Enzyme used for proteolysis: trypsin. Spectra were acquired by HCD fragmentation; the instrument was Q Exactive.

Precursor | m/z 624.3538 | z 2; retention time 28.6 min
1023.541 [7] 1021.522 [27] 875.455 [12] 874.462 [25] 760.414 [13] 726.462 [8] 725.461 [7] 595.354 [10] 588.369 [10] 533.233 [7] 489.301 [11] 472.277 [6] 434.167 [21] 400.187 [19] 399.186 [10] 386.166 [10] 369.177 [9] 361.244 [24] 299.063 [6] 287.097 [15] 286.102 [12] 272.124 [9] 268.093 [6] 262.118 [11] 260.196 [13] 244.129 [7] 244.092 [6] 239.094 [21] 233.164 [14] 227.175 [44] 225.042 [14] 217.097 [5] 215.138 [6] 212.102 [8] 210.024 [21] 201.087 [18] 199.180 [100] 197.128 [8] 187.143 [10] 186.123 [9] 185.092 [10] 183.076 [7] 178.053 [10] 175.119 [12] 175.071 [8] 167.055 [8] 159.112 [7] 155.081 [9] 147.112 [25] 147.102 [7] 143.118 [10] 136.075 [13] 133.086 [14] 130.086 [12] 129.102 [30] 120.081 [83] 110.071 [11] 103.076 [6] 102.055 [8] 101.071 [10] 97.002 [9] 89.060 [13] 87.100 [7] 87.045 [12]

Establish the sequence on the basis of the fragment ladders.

The neutral mass of the precursor (m/z 624.3538, 2+) is 1246.693 Da.

y series (read from the C-terminus; start 19.018, water plus a proton):
y1 147.112: +128.094 = K
y2 260.196: +113.084 = L/I
y3 361.244: +101.048 = T
y4 489.301: +128.057 = Q
y5 588.369: +99.068 = V
y6 760.414: +172.045 = D(+57.02)
y7 874.462: +114.048 = N
y8 1021.522: +147.060 = F
Whole peptide (MH+) minus the last y ion: 226.18 = perhaps L/I + L/I

Putting the steps together: {226.18}FND[Carbamidomethyl]VQTLK. This is not a full sequence. Read L as L or I.

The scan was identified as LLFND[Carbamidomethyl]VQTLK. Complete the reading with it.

The gap of 226.18 is LL, calculated 226.168.
The peptide's calculated mass is 1246.692 Da.

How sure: very likely, 90%
Peaks accounted for: {"101.071": "Imm-Q", "120.081": "Imm-F", "129.102": "y1-H2O", "130.086": "y1-NH3", "147.112": "y1", "187.143": "int. TL-CO", "197.128": "int. TL-H2O", "199.180": "a2", "215.138": "int. TL", "227.175": "b2", "244.129": "int. D[Carbamidomethyl]V-CO", "260.196": "y2", "262.118": "int. FN", "272.124": "int. D[Carbamidomethyl]V", "287.097": "int. ND[Carbamidomethyl]", "361.244": "y3", "386.166": "int. ND[Carbamidomethyl]V", "434.167": "int. FND[Carbamidomethyl]", "472.277": "y4-NH3", "489.301": "y4", "533.233": "int. FND[Carbamidomethyl]V", "588.369": "y5", "760.414": "y6", "874.462": "y7", "1021.522": "y8"}